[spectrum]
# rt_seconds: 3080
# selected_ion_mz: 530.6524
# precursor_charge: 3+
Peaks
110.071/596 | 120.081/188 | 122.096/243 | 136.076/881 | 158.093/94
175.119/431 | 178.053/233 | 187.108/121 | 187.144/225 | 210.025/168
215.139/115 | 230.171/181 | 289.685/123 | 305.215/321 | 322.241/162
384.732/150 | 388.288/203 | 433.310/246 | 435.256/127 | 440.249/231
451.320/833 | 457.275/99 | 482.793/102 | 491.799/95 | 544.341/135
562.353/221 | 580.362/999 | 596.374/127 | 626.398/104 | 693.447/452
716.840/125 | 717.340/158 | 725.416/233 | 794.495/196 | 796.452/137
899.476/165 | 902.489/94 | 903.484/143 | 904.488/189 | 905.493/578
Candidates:
1. K[TMTpro]YEATLEK[TMTpro] - fair
2. [TMTpro]-KYEATLEK[TMTpro] - speculative
Same sequence; the site is what is uncertain.
Protein: Albumin (Alb, P07724); Protein positions: 376-383; Taxon: Mus musculus; Precursor neutral mass: 1588.935 Da
Fragment ions (first sequence):
mz,ion
136.08,Y immonium
187.14,int. TL-CO
215.14,int. TL
289.69,b2-H2O(2+)
305.22,whole tag
433.31,y1-H2O
440.25,b5-H2O(2+)
451.32,y1
562.35,y2-H2O
580.36,y2
596.37,b2
693.45,y3
725.42,b3
794.50,y4
796.45,b4

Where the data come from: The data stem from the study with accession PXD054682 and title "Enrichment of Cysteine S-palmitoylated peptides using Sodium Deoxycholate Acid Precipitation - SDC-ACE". The study covers Acyrthosiphon pisum and Mus musculus. Recorded for this sample: material: tissue membrane protein fraction (pooled TMT mix of six tissues); tmt channels: kidney, heart, brain, liver, brown adipose tissue, white adipose tissue (2 replicates each), tissue mixture; extract: SDC-ACE enriched de-palmitoylated peptides; method: TMTpro labelling, high pH RP fractionation, Orbitrap Exploris 480, HCD; fraction: high pH fraction 04. The proteins underwent trypsin digestion. The experiment used HCD for fragmentation.